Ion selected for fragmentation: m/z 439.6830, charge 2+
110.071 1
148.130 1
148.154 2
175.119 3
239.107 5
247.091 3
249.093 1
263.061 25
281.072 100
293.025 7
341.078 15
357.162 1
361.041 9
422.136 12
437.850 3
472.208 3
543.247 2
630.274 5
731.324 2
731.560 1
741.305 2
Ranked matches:
* M(+15.99)TSAC(+57.02)HR: good, 90%
Calculated mass: 877.3535 Da; Precursor mass error: -2.3 ppm; Share of listed intensity explained: 9%; Cleavages seen: 5 of 6
Identified fragments:
mz,ion
110.071,immonium H
175.119,y1
249.093,b2
357.162,y6-H2O++
472.208,y3
543.247,y4
630.274,y5
731.324,y6

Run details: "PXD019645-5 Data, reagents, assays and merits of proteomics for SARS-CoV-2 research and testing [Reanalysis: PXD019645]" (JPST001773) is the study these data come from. The sample was digested using trypsin. Measured on Orbitrap Fusion Lumos.